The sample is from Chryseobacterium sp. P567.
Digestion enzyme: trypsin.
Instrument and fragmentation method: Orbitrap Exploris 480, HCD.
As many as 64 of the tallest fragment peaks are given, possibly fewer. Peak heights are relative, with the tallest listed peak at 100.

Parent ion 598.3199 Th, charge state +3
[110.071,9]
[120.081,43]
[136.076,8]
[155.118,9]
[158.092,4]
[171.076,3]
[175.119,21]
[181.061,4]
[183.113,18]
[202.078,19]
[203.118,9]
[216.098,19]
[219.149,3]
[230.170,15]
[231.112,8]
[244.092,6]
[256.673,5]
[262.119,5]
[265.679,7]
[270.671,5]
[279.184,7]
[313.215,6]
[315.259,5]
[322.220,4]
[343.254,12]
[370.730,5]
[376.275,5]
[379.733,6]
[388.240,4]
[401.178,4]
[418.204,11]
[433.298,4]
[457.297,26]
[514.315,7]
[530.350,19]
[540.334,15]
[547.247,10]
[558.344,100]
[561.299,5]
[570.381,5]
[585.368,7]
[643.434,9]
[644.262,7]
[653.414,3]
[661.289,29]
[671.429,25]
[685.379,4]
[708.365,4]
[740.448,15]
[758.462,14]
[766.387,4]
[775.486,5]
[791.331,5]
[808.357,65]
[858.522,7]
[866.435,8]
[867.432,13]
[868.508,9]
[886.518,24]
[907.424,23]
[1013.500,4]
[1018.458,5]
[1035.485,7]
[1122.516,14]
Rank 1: [TMT6plex]-INTISQVFNENER
Match confidence: very high
Lower-ranked matches: none found
Elemental formula: C74[13C]4H126N21[15N]O26
Calculated mass: 1791.9318 Da
Explained intensity: 73%
Cleavages seen: 11 of 12
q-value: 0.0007
Ion assignments: 558.344 b3, 808.357 y6, 120.081 imm. F, 661.289 y5, 457.297 b2, 671.429 b4, 886.518 b6, 907.424 y7, 175.119 y1, 216.098 internal NT, 530.350 a3, 230.170 tag ion, 540.334 b3-H2O, 740.448 b5-H2O, 758.462 b5, 1122.516 y9, 343.254 b1, 418.204 y3, 547.247 y4, 868.508 b6-H2O, 643.434 a4, 1035.485 y8, 644.262 y5-NH3, 858.522 a6, 244.092 internal NE, 791.331 y6-NH3, 262.119 internal FN, 315.259 a1, 1018.458 y8-NH3, 401.178 y3-NH3, 158.092 y1-NH3, 653.414 b4-H2O